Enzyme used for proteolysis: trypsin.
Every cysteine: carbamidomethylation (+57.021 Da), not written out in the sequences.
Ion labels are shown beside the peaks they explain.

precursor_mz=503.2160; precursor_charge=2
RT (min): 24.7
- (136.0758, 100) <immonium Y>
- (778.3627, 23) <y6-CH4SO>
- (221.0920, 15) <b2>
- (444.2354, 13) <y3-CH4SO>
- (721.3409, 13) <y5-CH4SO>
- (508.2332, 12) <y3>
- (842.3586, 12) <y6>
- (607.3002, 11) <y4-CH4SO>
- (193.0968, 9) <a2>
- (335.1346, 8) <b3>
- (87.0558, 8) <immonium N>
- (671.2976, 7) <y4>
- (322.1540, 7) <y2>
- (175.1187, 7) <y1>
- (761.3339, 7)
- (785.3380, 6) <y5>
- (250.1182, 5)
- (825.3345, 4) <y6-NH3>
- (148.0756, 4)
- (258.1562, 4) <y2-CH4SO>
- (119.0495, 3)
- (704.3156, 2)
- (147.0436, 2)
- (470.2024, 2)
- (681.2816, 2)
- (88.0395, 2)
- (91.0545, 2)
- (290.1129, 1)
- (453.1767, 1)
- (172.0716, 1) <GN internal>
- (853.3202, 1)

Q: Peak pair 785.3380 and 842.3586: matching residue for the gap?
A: Gap of 57.0206 observed, consistent with residue mass 57.0215 for glycine (G).

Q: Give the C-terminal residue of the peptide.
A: Arginine [R].

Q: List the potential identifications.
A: YGNYWM[+15.9949]R
P(correct): 99%